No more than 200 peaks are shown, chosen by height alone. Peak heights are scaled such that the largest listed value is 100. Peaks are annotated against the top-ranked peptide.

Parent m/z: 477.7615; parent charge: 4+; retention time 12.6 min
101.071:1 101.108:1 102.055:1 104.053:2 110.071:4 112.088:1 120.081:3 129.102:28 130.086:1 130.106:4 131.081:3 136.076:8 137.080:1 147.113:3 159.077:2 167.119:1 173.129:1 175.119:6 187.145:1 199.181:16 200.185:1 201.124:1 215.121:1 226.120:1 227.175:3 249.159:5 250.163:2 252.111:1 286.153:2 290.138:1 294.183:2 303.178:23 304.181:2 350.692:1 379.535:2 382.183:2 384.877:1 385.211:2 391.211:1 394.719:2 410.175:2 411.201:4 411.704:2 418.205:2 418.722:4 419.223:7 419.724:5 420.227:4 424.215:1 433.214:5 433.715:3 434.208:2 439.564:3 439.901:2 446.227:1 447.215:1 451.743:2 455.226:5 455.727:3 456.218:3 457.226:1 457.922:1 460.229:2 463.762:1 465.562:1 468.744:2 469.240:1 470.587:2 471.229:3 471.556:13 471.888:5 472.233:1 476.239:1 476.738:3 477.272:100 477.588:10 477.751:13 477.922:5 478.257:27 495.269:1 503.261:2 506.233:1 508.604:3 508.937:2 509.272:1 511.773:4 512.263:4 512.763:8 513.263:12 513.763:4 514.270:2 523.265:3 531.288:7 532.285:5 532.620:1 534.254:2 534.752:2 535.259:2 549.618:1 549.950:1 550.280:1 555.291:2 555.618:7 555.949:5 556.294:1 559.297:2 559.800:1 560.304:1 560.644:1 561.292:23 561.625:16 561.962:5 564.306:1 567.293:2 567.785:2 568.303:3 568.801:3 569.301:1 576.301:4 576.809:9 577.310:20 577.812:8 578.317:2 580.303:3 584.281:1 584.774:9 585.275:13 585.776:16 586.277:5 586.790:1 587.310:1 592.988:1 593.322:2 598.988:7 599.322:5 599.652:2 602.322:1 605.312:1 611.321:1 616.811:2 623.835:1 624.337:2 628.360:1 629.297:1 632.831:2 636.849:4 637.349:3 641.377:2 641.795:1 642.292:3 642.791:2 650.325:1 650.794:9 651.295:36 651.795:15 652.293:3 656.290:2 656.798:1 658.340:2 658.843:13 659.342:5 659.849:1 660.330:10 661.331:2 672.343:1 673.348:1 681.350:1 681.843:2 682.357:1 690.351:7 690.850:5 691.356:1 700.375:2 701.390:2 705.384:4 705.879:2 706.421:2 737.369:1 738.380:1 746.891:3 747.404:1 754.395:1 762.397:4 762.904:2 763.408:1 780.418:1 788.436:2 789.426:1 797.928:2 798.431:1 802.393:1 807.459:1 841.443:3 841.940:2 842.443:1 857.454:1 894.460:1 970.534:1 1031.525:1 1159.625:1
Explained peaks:
175.12 → y1+
303.18 → y2+
418.21 → y3+
531.29 → y4+
660.33 → y5+
788.44 → y6+
394.72 → y6++
451.74 → y7++
1031.53 → y8+
1159.63 → y9+
580.30 → y9++
636.85 → y10++
705.38 → y11++
470.59 → y11+++
762.40 → y12++
508.60 → y12+++
797.93 → y13++
841.44 → y14++
561.29 → y14+++
598.99 → y15+++
227.18 → b2+
286.15 → y2-NH3+
495.27 → b9-NH3++
199.18 → a2+
410.18 → int SANH
101.07 → imm. Q
101.11 → imm. K
102.06 → imm. E
110.07 → imm. H
112.09 → imm. R-NH3
200.19 → a2+ isotope
304.18 → y2+ isotope
508.94 → y12+++ isotope
509.27 → y12+++ 2nd isotope
561.63 → y14+++ isotope
561.96 → y14+++ 2nd isotope
599.32 → y15+++ isotope
599.65 → y15+++ 2nd isotope
637.35 → y10++ isotope
661.33 → y5+ isotope
762.90 → y12++ isotope
763.41 → y12++ 2nd isotope
798.43 → y13++ isotope
841.94 → y14++ isotope
842.44 → y14++ 2nd isotope
Possible identities: {"LLSANHLKENKELDQR": 0.99}
Mass error: -2.9 ppm | Cleavages seen: 15 of 15 | Protein: SufBD protein (Amuc_0489, B2UNV7) | Protein positions: 271-286 | Organism: Akkermansia muciniphila | Order not fixed by the main ion series: none

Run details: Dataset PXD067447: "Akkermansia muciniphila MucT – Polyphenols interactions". The sample was sourced from Akkermansia muciniphila ATCC BAA-835. Cell pellets lysed by sonication in Tris buffer, proteins reduced, alkylated and trypsin digested; peptides analysed by nanoLC-MS/MS on an nLC1000 with an Orbitrap Exploris 480. Recorded for this sample: strain: MucT (ATCC BAA-835); material: cells; medium: basal medium; treatment: vehicle control; time: 21 h. Proteins were subjected to digestion with trypsin. Instrument: Orbitrap Exploris 480, HCD.